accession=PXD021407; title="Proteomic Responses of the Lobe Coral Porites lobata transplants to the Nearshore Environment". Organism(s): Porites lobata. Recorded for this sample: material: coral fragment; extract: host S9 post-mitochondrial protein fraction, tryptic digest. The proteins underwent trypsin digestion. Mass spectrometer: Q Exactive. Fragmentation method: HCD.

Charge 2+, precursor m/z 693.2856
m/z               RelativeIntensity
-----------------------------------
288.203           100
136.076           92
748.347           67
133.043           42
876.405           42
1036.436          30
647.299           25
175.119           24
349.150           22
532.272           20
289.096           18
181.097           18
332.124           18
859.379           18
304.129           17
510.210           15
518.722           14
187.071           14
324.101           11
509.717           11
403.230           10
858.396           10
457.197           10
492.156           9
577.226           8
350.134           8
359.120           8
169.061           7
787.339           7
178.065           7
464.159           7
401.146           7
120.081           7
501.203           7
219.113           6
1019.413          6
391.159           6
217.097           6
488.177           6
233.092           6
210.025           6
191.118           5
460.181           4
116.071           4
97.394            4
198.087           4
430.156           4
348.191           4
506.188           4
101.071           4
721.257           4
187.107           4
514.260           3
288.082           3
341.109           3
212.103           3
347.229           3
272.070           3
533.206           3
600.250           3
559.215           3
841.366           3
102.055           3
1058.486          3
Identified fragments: 288.203 is y2 | 136.076 is imm. Y | 748.347 is y6 | 133.043 is imm. C(cam) | 876.405 is y7 | 1036.436 is y8 | 647.299 is y5 | 175.119 is y1 | 532.272 is y4 | 289.096 is C[+57.0215]Q internal | 332.124 is b3-H2O | 859.379 is y7-NH3 | 510.210 is y8-NH3^2 | 518.722 is y8^2 | 187.071 is b2 | 324.101 is YC[+57.0215] internal | 509.717 is y8-H2O^2 | 403.230 is y3 | 858.396 is y7-H2O | 492.156 is b4-H2O | 350.134 is b3 | 169.061 is b2-H2O | 1019.413 is y8-NH3 | 101.071 is imm. Q | 721.257 is b6-H2O | 514.260 is y4-H2O | 600.250 is y9^2 | 102.055 is a1
Rank 1: EGYC[+57.0215]QTDEDIR [99%]
Theoretical neutral mass: 1384.5565 Da
Mass error: +0.1 ppm
Matched intensity: 74%
Bond coverage: 9 of 10
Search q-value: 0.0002
Neutral mass: 1384.557 Da
Order taken from the database: E1-G2